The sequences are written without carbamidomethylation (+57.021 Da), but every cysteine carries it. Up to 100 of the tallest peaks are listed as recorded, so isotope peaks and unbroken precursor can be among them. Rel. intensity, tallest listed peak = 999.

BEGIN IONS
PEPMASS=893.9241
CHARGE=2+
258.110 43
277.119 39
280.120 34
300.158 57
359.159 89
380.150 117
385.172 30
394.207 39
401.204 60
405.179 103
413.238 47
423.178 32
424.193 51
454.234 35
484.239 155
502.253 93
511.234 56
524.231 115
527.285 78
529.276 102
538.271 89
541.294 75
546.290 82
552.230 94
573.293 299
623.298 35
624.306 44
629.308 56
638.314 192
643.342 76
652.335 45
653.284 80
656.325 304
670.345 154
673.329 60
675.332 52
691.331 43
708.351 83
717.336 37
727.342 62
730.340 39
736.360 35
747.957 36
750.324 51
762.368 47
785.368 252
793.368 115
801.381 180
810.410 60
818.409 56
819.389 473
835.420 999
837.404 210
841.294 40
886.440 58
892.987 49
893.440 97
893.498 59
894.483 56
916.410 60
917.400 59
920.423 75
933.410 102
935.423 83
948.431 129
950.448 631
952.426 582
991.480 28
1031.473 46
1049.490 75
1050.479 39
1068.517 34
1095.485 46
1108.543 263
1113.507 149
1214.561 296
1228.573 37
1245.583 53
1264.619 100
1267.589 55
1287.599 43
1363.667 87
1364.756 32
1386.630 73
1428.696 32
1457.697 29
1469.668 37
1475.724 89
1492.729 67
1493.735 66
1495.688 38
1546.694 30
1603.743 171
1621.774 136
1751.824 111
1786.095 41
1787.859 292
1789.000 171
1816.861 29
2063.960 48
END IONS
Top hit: GLETTATYDPK(hib)TQEF (fairly high)
Modifications: hydroxyisobutyrylation on K11
Monoisotopic mass: 1785.8309 Da
Intensity explained: 57%
Bond coverage: 11 of 14
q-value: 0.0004
Cleavage: one end was not made by the enzyme
Order not shown by the fragments: G1-E3, T12-Q13
Ion assignments: internal QE = 258.110 | y2-H2O = 277.119 | b3 = 300.158 | internal TQE = 359.159 | internal TYD = 380.150 | b4 = 401.204 | y3-H2O = 405.179 | internal PK(hib)T = 413.238 | b5-H2O = 484.239 | b5 = 502.253 | y4 = 524.231 | b6 = 573.293 | b11-H2O(2+) = 623.298 | b7-H2O = 656.325 | internal PK(hib)TQE = 670.345 | y6-NH3 = 818.409 | b8-H2O = 819.389 | y6 = 835.420 | b8 = 837.404 | y7-NH3 = 933.410 | y7 = 950.448 | b9 = 952.426 | b10-H2O = 1031.473 | b10 = 1049.490 | y8-H2O = 1095.485 | y8 = 1113.507 | y9 = 1214.561 | b11-H2O = 1245.583 | y10-H2O = 1267.589 | y11 = 1386.630 | y12-H2O = 1469.668 | b13-NH3 = 1475.724 | b13 = 1492.729 | b13 M+1 = 1493.735 | b14-H2O = 1603.743 | b14 = 1621.774

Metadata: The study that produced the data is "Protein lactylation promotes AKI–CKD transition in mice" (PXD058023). The sample comes from Mus musculus. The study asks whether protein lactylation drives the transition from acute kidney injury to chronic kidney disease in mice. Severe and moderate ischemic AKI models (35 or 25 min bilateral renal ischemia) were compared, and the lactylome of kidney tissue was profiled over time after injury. Sample conditions: material: kidney. enzyme=trypsin. Instrument for these spectra: timsTOF Pro. Multiply charged fragments may be listed at their singly charged m/z, since the data were charge-deconvoluted.